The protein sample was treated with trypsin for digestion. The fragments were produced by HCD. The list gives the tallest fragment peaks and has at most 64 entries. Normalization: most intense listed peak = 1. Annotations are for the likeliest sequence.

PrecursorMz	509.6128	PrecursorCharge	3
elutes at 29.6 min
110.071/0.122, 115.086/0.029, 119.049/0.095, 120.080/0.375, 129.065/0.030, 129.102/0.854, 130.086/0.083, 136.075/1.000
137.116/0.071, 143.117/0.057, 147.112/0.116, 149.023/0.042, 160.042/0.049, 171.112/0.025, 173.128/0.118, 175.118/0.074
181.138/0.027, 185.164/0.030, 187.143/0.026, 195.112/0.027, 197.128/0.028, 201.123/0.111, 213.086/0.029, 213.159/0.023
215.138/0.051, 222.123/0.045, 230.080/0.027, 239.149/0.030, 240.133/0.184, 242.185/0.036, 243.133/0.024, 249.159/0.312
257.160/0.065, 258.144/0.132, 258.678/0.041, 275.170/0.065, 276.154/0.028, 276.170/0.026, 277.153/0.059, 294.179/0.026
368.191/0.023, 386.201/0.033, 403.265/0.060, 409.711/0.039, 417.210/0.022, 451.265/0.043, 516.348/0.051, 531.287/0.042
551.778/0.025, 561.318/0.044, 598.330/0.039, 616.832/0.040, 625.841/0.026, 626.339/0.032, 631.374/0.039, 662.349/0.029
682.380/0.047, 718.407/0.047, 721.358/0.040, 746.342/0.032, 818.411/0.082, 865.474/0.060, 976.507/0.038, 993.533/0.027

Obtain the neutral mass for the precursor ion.
The m/z less the proton mass (1.00728), all multiplied by 3, is 1525.817 Da.

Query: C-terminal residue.
It is lysine (K).

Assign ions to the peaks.
ion	m/z
y1	147.112
y2	275.170
y3	403.265
y4	516.348
y4++	258.678
y5	631.374
y6	718.407
y7	865.474
y8	993.533
y9++	561.318
y10++	625.841
y11++	682.380
b2	277.153
b5	662.349
y1-H2O	129.102
y1-NH3	130.086
y2-H2O	257.160
y2-NH3	258.144
y8-NH3	976.507
y10-H2O++	616.832
a2	249.159
internal LE-CO	215.138
internal LK	242.185
internal LE	243.133
internal EKQ-H2O	368.191
internal EKQ	386.201
F immonium	120.080
Y immonium	136.075
y10++ M+1	626.339

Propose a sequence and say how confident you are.
#1 YLEKQFSDLKQK (confident)